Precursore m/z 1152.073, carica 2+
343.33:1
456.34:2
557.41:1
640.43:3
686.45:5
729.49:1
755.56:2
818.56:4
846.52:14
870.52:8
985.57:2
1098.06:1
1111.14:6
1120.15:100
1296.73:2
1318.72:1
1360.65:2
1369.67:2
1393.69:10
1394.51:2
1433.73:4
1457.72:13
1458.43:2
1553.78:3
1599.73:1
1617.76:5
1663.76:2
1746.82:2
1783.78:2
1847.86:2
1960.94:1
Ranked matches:
* (tmt)-LLTEC(cam)PPM(ox)MDTEYTK(tmt), probability 60%
* (tmt)-LLTEC(cam)PPMM(ox)DTEYTK(tmt), probability 40%
Source protein: Exportin-2 (CSE1L, P55060)
Location: 849-863
Protein's organism: Homo sapiens
Precursor neutral mass: 2302.131 Da
Fragment matches under the best match:
- y3, 640.43
- y5, 870.52
- y6, 985.57
- y9, 1360.65
- y10, 1457.72
- y11, 1617.76
- y12, 1746.82
- y13, 1847.86
- y14, 1960.94
- b1, 343.33
- b2, 456.34
- b3, 557.41
- b4, 686.45
- b5, 846.52
- b9, 1318.72
- b10, 1433.73
- b12, 1663.76
- y11-H2O, 1599.73
- a5, 818.56

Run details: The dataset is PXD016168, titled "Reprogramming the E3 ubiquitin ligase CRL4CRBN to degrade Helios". The biological source of the sample is Homo sapiens. Sample details: run type: fraction series; strain: Jurkat; material: cells; health: T-cell acute lymphoblastic leukemia cell line; time: 4 hours; tmt channels: vehicle (DMSO) x3, ALV1 1 µM, ALV2 1 µM; fraction: 10. Enzyme used for proteolysis: trypsin. MS/MS on Orbitrap Fusion Lumos, fragmentation by CID. MS2 resolution: low (0.5 m/z tolerance).